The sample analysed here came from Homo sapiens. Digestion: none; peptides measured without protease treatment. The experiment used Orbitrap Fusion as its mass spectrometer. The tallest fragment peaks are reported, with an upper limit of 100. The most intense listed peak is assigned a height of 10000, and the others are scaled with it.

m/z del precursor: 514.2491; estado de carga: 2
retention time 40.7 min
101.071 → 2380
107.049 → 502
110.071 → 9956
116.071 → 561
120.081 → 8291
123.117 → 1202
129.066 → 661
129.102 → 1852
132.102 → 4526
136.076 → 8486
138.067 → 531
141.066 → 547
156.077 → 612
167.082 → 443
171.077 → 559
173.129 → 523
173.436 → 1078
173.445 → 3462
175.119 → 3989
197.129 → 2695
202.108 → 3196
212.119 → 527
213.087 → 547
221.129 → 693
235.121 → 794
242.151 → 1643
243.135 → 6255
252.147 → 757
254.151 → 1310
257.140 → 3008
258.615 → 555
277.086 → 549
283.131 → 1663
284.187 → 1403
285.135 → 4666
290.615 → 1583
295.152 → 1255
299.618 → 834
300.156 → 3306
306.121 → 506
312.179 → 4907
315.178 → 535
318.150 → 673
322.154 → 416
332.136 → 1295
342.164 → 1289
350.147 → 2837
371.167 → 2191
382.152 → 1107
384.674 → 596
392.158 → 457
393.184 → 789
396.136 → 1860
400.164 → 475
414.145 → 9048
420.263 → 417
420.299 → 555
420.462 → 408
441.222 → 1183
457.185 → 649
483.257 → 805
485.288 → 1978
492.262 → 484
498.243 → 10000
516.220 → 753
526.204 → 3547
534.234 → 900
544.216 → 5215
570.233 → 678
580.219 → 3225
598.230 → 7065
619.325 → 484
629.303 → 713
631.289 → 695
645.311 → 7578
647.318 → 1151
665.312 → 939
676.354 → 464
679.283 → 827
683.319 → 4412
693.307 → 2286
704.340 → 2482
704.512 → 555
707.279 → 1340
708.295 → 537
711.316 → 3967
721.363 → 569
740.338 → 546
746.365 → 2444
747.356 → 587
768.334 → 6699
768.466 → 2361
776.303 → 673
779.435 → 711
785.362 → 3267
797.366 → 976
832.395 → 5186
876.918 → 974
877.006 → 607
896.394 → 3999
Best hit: M[Oxidation]EHPSLGQL - firm
Modifications: oxidation on M1
Molecular formula: C43H70N12O15S
Monoisotopic mass: 1026.4804 Da
Intensity explained: 42%
From protein: Integrin beta-8 (ITGB8, P26012)
Location: 320-328
Observed mass: 1026.484 Da
Order taken from the database: M1-E2, P4-S5
Fragment ions:
132.102,y1
277.086,b2
414.145,b3
598.230,b5
299.618,b5^2+
711.316,b6
768.334,b7
384.674,b7^2+
896.394,b8
242.151,y2-H2O
243.135,y2-NH3
300.156,y3-NH3
213.087,b2-CH4SO
350.147,b3-CH4SO
396.136,b3-H2O
534.234,b5-CH4SO
580.219,b5-H2O
290.615,b5-H2O^2+
647.318,b6-CH4SO
693.307,b6-H2O
704.340,b7-CH4SO
832.395,b8-CH4SO
570.233,a5
683.319,a6
740.338,a7
322.154,int HPS
483.257,int PSLGQ
101.071,imm Q
110.071,imm H